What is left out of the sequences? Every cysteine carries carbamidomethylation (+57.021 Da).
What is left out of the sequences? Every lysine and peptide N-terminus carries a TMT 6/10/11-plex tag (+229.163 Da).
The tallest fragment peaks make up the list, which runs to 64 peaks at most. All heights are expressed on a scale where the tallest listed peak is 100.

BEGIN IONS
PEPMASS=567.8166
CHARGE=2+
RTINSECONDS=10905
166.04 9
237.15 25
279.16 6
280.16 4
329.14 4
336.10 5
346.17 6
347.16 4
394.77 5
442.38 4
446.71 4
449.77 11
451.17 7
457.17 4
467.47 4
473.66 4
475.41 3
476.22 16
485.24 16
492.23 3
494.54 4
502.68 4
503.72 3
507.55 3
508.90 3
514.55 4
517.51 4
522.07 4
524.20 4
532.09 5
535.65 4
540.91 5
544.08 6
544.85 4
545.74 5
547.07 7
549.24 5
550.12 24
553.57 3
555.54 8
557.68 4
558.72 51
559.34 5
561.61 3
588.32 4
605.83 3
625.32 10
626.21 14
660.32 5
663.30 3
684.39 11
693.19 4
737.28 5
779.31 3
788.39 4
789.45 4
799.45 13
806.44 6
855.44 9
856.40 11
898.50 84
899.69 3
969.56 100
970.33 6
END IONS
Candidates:
- VILEDVAM(+15.99) - 99%
PTMs: oxidation on M8
Molecular formula: C47[13C]4H88N9[15N]O16S
Theoretical neutral mass: 1133.6205 Da
Precursor error: -1.6 ppm
Matched intensity: 54%
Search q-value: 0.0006
Measured neutral mass: 1133.619 Da
Peptide ends: one end was not made by the enzyme
Order not shown by the fragments: none
Peak labels: 166.04 (y1) | 237.15 (y2) | 336.10 (y3) | 451.17 (y4) | 806.44 (y7) | 329.14 (b1) | 442.38 (b2) | 555.54 (b3) | 684.39 (b4) | 799.45 (b5) | 898.50 (b6) | 969.56 (b7) | 788.39 (y7-H2O) | 558.72 (parent-H2O++) | 899.69 (b6 13C)

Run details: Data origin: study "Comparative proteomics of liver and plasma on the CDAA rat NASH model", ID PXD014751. Species: Rattus norvegicus. The sample: strain: Han Wistar (RjHan:WI); time: 12 weeks on diet; diet: CDAA and CSAA animals mixed in one TMT plex. Cleaved with trypsin. Note that the data were acquired on Orbitrap Fusion Lumos with CID fragmentation. Fragment m/z values are accurate only to about 0.5.